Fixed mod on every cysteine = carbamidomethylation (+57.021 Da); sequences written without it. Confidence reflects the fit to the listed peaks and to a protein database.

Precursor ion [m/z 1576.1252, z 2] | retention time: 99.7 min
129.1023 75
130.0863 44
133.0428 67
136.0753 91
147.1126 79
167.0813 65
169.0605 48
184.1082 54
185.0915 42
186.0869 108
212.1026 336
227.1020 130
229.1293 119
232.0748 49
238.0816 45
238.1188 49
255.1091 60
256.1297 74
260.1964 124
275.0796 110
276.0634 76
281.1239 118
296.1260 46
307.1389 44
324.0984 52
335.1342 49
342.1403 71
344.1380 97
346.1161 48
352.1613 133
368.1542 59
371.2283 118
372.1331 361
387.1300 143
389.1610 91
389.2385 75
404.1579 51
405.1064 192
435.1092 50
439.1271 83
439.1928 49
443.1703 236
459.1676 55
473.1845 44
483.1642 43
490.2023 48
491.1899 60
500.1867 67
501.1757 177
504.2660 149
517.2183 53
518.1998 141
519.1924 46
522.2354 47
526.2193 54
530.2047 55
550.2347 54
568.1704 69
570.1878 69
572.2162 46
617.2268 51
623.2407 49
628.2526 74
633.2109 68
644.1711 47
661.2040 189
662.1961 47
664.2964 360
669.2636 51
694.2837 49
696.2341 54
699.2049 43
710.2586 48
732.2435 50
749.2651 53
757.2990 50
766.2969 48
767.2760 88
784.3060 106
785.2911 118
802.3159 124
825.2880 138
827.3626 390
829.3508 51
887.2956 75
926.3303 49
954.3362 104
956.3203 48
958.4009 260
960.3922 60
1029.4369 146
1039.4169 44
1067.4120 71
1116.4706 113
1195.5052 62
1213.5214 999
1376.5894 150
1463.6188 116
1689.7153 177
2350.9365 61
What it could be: {"GQSSPNCAPECNCPESYPSAMYCDELK": "near certain"}
PTMs: only the fixed ones
Precursor mass error: +7.1 ppm
Bond coverage: 15 of 26
Residues whose order the peaks leave open: G1-Q2, S3-A8, P9-C13, P14-E15
Marked peaks: {"y1-H2O": 129.1023, "y1-NH3": 130.0863, "imm(C(cam))": 133.0428, "imm(Y)": 136.0753, "y1": 147.1126, "internal SP-H2O": 167.0813, "b2-NH3": 169.0605, "internal PN-CO": 184.1082, "internal SP": 185.0915, "b2": 186.0869, "internal PN": 212.1026, "internal PE": 227.1020, "internal CA": 232.0748, "internal PSA-H2O": 238.1188, "b3-H2O": 255.1091, "internal PSA": 256.1297, "y2": 260.1964, "internal NC": 275.0796, "internal CD": 276.0634, "internal YC": 324.0984, "b4-H2O": 342.1403, "internal NCA": 346.1161, "y3-H2O": 371.2283, "internal PNC": 372.1331, "internal PEC": 387.1300, "y3": 389.2385, "internal CDE": 405.1064, "internal CNC": 435.1092, "internal YCD": 439.1271, "b5-H2O": 439.1928, "internal PNCA": 443.1703, "internal SPNC": 459.1676, "internal PECN": 501.1757, "y4": 504.2660, "internal PSAMY": 550.2347, "internal YCDE": 568.1704, "internal PECNC": 661.2040, "y5": 664.2964, "internal PNCAPE": 669.2636, "internal PSAMYC": 710.2586, "b8-H2O": 784.3060, "b8-NH3": 785.2911, "b8": 802.3159, "y6": 827.3626, "y7": 958.4009, "y8": 1029.4369, "y9": 1116.4706, "y10-H2O": 1195.5052, "y10": 1213.5214, "y11": 1376.5894, "y12": 1463.6188, "y14": 1689.7153}

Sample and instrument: Sample origin: Homo sapiens. Conditions of this sample: material: breast tumour tissue (FFPE) spiked with super-SILAC mix. Fragmentation technique: HCD.